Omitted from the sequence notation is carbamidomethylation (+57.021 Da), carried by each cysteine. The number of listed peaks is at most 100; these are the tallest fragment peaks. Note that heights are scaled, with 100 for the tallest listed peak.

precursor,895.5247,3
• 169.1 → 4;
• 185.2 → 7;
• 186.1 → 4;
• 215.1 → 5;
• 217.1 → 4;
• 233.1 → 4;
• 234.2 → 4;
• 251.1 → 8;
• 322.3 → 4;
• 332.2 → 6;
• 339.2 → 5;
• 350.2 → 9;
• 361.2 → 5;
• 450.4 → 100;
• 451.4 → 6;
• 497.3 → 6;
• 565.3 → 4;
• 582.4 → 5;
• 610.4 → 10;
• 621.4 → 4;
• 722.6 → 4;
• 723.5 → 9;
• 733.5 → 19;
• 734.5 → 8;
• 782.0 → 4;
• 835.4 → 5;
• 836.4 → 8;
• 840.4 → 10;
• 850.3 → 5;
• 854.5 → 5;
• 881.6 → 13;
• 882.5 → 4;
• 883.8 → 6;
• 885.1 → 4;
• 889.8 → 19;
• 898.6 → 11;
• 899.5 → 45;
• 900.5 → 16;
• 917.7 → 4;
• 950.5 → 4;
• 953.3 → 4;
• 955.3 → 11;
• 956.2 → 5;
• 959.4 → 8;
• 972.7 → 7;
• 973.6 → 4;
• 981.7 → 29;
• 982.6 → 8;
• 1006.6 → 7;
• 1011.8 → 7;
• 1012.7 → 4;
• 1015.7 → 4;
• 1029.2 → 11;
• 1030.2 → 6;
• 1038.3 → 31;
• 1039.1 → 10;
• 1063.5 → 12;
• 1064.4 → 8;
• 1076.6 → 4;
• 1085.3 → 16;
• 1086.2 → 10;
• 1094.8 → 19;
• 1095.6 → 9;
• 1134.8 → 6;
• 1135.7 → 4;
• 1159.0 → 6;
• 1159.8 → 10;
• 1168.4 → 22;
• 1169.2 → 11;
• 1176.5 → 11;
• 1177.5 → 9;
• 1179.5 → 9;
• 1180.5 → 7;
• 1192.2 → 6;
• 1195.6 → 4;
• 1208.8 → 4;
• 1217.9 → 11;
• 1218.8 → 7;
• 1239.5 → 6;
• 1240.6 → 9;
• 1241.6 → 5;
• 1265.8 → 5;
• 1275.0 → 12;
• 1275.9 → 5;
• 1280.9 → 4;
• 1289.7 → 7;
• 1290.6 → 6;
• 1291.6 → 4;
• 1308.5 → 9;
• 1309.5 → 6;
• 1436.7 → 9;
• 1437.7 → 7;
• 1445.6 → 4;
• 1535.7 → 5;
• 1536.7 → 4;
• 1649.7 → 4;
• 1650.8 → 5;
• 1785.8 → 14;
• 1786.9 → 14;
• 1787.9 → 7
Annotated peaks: 185.2 y1 +R(+10), 339.2 y3 +PG, 899.5 y8, 450.4 y8++, 1240.6 y11 +IID, 917.7 y16++, 953.3 y17++ +A, 981.7 y18++ +G, 1038.3 y19++ +I, 1094.8 y20++ +I, 1168.4 y21++ +F, 1217.9 y22++ +V, 1275.0 y23++ +N, 251.1 b2 +K(+8)N, 350.2 b3 +V, 497.3 b4 +F, 610.4 b5 +I, 723.5 b6 +I, 836.4 b15++, 1785.8 b16 +D, 881.6 y8-H2O, 1029.2 y19-H2O++, 233.1 b2-H2O, 332.2 b3-H2O, 889.8 p-H2O+++, 900.5 y8 isotope, 1241.6 y11 isotope, 1786.9 b16 isotope
Proposed sequence: K(+8)NVFIIGATNR(+10)PDIIDPAILR(+10)PGR(+10)
Match confidence: 99%
Chemical formula: C95[13C]24H200N22[15N]14O32
Calculated monoisotopic mass: 2683.5519 Da
Precursor mass error: +0.1 ppm
Intensity explained: 49%
Bonds covered: 13 of 23
Protein match: Transitional endoplasmic reticulum ATPase (VCP, P55072)
Residues: 615-638
Observed mass: 2683.552 Da

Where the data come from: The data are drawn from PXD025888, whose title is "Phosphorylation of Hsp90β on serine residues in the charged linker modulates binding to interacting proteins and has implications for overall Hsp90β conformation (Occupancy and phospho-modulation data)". The specimen is from Homo sapiens. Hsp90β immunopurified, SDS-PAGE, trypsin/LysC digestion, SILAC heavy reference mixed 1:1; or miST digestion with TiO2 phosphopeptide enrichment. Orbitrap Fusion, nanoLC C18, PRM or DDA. Recorded on Orbitrap Fusion. Fragment tolerance: 0.5 m/z.